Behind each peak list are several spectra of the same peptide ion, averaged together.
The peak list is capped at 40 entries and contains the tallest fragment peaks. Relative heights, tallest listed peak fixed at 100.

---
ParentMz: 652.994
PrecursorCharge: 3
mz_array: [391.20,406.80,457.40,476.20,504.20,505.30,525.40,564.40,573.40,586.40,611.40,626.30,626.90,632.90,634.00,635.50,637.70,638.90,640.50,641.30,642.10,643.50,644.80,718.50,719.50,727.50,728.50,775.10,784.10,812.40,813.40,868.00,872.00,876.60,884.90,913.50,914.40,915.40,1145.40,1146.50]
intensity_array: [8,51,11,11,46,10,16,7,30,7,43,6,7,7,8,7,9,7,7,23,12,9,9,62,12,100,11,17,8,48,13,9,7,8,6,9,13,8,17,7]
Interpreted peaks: 391.20 (b4), 406.80 (y7++), 457.40 (y8++), 476.20 (a5), 504.20 (b5), 505.30 (b5 iso1), 564.40 (b11-H2O++), 573.40 (b11++), 586.40 (y5), 718.50 (y13-H2O++), 727.50 (y13++), 784.10 (y14++), 812.40 (y7), 813.40 (y7 iso1), 884.90 (y16-H2O++), 913.50 (y8), 1145.40 (b11), 1146.50 (b11 iso1)
Sequence: LGGYLPEDQATPENPTVR - strong
Modified residues: none
Calculated mass: 1955.9589 Da
Order not shown by the fragments: L1-Y4, P6-A10, P12-E13, N14-R18

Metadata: Biological source: Rattus norvegicus. Spectra were acquired by CID fragmentation. Expect fragment mass errors of up to 0.5 m/z.